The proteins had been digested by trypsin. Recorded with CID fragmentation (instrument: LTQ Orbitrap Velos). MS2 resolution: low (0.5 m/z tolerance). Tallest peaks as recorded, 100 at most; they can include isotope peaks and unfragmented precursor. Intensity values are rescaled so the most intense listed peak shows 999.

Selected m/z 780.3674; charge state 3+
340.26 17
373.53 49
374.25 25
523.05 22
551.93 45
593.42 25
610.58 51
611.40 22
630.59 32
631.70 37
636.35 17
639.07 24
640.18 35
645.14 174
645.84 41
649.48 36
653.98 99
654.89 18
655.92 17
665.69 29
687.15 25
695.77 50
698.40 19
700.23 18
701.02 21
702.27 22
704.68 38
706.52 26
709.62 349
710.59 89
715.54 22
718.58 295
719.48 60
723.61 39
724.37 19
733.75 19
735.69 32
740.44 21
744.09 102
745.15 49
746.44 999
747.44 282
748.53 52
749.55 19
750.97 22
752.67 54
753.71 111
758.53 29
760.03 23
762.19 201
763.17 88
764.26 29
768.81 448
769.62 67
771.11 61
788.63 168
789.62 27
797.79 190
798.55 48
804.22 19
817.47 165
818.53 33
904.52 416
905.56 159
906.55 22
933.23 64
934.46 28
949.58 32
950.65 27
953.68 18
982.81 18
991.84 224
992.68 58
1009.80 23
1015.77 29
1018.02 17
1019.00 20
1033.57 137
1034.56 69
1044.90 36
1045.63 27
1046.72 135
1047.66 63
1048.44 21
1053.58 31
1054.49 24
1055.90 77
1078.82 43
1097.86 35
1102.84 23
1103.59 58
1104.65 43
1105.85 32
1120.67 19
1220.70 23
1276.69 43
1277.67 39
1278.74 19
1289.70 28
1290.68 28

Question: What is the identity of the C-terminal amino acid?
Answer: Residue: lysine (K).

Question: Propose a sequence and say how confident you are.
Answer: QTQPAGHTEIGWESAPSQEASK
Match probability: 0.99

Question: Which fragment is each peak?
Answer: 645.14 b12-H2O++ | 649.48 y6 | 653.98 b12++ | 709.62 b13-H2O++ | 718.58 b13++ | 746.44 y7 | 747.44 y7 M+1 | 760.03 y14++ | 762.19 b14++ | 788.63 b15-H2O++ | 797.79 b15++ | 817.47 y8 | 818.53 y8 M+1 | 904.52 y9 | 905.56 y9 M+1 | 991.84 y19++ | 1033.57 y10 | 1034.56 y10 M+1 | 1046.72 y20-H2O++ or b10-NH3 | 1053.58 b20++ | 1120.67 b11 | 1276.69 y12 | 1277.67 y12 M+1

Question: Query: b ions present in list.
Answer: b11, b12, b13, b14, b15 and b20.

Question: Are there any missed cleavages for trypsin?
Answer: The peptide contains none.